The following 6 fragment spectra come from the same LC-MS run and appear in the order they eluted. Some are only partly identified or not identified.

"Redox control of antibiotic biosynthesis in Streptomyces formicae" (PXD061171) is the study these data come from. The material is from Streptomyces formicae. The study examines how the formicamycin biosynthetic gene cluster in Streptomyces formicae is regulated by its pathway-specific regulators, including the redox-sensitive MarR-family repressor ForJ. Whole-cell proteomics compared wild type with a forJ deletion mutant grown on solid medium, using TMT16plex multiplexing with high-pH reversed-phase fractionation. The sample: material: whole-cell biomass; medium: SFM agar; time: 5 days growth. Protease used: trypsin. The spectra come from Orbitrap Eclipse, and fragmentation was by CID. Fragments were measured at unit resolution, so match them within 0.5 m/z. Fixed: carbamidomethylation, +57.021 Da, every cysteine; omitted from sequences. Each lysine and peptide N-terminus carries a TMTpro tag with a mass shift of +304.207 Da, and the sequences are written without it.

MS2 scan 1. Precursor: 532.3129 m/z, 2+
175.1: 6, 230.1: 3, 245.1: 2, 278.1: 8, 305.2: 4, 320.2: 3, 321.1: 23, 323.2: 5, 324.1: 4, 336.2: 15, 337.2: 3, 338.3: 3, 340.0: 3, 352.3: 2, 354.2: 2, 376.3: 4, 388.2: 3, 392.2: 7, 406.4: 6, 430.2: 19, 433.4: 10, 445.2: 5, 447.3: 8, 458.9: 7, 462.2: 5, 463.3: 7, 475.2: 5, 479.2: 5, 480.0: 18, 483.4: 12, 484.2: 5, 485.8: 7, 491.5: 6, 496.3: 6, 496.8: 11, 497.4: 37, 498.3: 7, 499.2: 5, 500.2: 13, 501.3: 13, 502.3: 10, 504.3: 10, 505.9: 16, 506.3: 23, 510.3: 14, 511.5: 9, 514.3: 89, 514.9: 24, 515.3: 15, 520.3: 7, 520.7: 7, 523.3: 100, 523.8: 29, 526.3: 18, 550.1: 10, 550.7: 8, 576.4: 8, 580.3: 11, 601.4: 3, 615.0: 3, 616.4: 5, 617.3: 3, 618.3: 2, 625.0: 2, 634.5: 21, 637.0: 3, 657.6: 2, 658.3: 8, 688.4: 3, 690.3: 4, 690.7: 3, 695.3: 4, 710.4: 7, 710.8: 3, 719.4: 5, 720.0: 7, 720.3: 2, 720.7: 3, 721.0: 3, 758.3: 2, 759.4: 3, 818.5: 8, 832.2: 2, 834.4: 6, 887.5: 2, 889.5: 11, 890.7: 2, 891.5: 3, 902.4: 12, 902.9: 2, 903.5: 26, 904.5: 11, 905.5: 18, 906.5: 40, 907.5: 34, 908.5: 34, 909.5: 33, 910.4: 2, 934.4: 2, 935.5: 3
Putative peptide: GSGGAAALR
Match confidence: 0.40
Other candidates: TGLNQAR - 0.25
Peaks accounted for under the best match: 523.3: prec-H2O^2+; 506.3: b3; 634.5: b5; 430.2: y4; 501.3: y5; 889.5: b8; 175.1: y1; 616.4: b5-H2O; 758.3: b7-H2O

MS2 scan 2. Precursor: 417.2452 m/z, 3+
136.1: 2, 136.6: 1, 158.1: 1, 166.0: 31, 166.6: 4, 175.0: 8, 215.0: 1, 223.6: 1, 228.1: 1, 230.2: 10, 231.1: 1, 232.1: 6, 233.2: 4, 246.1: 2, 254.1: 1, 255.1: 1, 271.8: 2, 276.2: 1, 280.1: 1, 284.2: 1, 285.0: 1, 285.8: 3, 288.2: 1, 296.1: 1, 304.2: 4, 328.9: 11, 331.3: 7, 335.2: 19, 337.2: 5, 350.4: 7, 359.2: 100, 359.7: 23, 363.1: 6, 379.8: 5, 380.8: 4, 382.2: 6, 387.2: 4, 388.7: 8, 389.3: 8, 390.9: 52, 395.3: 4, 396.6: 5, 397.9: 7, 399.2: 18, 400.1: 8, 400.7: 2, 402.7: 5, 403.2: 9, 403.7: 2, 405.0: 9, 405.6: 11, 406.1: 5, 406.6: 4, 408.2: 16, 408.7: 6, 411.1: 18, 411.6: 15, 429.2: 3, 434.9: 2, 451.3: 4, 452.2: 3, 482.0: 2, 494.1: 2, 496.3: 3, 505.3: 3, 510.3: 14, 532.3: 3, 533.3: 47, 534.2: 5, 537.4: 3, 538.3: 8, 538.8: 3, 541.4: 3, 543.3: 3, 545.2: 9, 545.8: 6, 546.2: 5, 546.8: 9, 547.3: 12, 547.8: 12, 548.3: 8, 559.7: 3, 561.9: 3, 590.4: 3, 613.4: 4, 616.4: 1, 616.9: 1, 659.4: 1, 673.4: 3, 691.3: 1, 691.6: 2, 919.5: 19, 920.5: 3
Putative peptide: unknown

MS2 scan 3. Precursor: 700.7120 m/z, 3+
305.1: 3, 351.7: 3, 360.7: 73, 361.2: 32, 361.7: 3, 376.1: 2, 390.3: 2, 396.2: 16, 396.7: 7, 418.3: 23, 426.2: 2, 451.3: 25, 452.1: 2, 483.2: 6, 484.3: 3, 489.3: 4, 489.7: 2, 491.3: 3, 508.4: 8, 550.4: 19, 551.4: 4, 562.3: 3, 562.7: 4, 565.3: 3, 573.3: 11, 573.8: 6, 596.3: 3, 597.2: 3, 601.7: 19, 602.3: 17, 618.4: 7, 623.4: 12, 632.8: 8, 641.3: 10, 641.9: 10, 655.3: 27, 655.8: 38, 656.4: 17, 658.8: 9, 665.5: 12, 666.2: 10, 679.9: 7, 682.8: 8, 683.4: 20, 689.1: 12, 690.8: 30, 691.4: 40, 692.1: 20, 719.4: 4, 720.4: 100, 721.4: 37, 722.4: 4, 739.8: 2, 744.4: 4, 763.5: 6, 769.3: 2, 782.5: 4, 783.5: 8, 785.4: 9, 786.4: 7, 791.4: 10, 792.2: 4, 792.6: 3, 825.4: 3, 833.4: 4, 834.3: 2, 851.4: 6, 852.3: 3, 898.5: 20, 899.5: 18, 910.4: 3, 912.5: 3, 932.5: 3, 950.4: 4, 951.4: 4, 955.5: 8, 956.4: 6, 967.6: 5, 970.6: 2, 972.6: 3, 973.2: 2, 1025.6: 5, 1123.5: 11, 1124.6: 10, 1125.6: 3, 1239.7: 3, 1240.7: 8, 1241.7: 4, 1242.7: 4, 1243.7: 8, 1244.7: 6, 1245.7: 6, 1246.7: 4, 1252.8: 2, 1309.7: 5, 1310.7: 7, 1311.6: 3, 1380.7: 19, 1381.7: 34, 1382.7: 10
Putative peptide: unassigned

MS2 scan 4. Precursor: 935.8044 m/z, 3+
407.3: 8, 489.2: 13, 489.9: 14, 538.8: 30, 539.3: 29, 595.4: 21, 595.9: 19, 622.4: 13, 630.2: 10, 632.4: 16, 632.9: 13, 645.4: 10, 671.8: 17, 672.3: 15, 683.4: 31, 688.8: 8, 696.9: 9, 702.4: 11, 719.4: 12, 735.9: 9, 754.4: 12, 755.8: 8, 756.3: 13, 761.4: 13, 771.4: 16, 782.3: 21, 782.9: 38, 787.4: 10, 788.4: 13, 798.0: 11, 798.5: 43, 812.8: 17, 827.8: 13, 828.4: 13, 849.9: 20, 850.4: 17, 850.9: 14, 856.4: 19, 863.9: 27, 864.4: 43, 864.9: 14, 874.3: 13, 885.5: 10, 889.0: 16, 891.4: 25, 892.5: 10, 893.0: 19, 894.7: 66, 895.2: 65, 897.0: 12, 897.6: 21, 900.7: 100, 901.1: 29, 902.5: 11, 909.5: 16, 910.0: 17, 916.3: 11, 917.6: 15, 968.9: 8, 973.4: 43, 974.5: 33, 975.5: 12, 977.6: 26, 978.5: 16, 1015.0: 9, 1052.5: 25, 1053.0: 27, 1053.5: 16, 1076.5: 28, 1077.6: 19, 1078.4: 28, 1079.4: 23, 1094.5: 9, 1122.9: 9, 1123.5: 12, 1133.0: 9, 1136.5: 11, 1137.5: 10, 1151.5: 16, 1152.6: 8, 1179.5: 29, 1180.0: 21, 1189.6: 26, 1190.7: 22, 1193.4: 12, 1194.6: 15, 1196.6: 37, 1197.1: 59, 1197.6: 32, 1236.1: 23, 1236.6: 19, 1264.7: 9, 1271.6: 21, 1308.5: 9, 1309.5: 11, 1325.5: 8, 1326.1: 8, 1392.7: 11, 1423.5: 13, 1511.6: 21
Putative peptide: unassigned

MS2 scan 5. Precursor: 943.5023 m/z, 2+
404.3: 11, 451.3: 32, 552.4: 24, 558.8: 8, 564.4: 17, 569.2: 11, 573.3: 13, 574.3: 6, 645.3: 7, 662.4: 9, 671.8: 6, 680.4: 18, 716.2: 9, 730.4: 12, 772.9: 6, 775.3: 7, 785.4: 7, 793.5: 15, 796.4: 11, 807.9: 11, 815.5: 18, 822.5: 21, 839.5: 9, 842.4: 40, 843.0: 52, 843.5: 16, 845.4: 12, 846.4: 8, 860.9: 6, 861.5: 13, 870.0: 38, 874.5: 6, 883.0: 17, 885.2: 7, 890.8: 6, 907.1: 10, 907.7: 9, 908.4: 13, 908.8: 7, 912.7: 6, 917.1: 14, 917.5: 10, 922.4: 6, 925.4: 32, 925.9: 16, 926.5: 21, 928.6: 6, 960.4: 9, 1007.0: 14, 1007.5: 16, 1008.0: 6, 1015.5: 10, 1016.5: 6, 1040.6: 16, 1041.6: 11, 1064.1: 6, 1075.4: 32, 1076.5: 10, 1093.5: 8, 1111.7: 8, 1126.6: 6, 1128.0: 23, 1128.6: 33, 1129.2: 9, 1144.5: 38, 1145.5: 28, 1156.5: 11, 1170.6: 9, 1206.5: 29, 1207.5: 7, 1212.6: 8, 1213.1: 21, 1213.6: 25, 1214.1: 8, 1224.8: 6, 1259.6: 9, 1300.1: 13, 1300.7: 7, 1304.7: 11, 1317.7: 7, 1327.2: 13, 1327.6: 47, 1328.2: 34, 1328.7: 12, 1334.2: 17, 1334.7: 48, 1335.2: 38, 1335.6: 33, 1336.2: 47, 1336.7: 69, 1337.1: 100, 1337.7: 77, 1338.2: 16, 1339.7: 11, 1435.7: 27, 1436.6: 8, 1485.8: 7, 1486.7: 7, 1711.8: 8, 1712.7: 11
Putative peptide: not identified

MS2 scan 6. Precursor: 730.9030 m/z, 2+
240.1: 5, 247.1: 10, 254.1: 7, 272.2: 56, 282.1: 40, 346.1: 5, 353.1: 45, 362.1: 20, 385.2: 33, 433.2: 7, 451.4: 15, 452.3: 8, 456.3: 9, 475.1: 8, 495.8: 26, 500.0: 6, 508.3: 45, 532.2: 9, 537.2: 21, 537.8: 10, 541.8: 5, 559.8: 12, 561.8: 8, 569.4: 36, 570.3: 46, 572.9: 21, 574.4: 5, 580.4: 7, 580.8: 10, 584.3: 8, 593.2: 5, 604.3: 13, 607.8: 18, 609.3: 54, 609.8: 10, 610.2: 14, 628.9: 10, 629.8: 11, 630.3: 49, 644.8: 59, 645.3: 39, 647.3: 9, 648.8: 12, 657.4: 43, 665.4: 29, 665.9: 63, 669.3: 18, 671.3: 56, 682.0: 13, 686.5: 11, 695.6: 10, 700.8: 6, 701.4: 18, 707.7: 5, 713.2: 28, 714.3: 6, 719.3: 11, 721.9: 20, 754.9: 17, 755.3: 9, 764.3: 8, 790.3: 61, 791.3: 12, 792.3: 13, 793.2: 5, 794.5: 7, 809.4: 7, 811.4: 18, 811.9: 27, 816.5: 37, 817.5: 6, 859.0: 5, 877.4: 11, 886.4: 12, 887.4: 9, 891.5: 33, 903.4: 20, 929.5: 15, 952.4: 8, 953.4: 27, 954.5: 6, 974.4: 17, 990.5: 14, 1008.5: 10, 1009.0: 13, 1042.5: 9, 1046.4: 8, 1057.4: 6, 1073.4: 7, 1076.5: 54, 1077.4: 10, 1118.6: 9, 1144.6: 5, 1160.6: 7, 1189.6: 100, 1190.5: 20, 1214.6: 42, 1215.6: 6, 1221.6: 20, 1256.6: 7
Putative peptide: no peptide assigned